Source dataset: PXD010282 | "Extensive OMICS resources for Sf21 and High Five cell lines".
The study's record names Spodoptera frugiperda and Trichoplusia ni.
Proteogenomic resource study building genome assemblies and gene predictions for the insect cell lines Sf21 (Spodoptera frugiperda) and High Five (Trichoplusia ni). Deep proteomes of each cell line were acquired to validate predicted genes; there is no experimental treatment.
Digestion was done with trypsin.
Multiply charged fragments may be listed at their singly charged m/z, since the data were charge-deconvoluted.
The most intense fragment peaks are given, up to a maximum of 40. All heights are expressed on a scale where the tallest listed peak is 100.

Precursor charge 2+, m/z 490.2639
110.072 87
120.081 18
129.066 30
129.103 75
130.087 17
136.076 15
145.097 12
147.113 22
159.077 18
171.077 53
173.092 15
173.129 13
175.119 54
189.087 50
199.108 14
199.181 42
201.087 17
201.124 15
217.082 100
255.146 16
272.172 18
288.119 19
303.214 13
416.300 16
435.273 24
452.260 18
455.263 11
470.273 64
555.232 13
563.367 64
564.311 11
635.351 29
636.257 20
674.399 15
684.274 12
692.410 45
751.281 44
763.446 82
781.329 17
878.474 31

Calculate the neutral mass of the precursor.
Multiplying (m/z − 1.00728) by 2 gives a neutral mass of 978.513 Da.

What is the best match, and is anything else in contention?
TDAEFIRK 99%

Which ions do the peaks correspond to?
  217.082 b2
  763.446 y6
  129.103 y1-H2O
  563.367 y4
  189.087 a2
  692.410 y5
  878.474 y7
  147.113 y1
  288.119 b3
  120.081 imm F
  130.087 y1-NH3
  416.300 y3
  674.399 y5-H2O
  303.214 y2

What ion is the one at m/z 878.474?
The peak at m/z 878.474 belongs to y7, i.e. the last 7 residues (DAEFIRK), charge 1+.

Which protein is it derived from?
Mediator of DNA damage checkpoint protein 1 (LOC118266838, A0A9R0E560, Spodoptera frugiperda), residues 218 to 225; it is shared, with other genes numbering 1.

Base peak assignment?
The peak at m/z 217.082 belongs to b2, i.e. the first 2 residues (TD), charge 1+.

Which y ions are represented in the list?
y1, y2, y3, y4, y5, y6 and y7.